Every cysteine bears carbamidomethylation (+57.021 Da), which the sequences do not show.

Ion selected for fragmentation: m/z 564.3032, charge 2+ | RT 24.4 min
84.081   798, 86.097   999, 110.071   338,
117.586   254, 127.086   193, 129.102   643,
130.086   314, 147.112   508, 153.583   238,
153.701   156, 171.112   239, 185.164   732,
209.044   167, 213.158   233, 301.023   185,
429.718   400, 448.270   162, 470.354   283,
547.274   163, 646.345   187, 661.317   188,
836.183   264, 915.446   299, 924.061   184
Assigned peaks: 147.112 is y1 +K | 547.274 is y5 | 646.345 is y6 +V | 429.718 is y8²⁺ +PD | 915.446 is y9 +G | 213.158 is b2 +VL | 129.102 is y1-H2O | 130.086 is y1-NH3 | 185.164 is a2 | 171.112 is internal LG | 84.081 is imm(K-NH3) | 86.097 is imm(L/I)
Match: VLGPDVNASQK, very strong, 99%
Modified residues: none
Monoisotopic mass: 1126.5982 Da
Share of listed intensity explained: 68%
Cleavages seen: 5 of 10
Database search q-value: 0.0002
Source protein: DNA polymerase III subunit alpha (dnaE, A0A0K2GC83)
Observed mass: 1126.592 Da
Order not shown by the fragments: V1-L2, P4-D5, N7-Q10

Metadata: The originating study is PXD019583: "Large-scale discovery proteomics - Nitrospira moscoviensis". This one is from Nitrospira moscoviensis. The sample: run type: fraction series; strain: M-1; genome: NZ_CP011801.1; material: cells; medium: NOB mineral salts medium with nitrite; setting: membrane bioreactor, steady state; extract: soluble protein fraction, high pH reversed-phase fractionated; fraction: high pH fraction 8. Enzymatic digestion was performed using trypsin. Instrument = Q Exactive.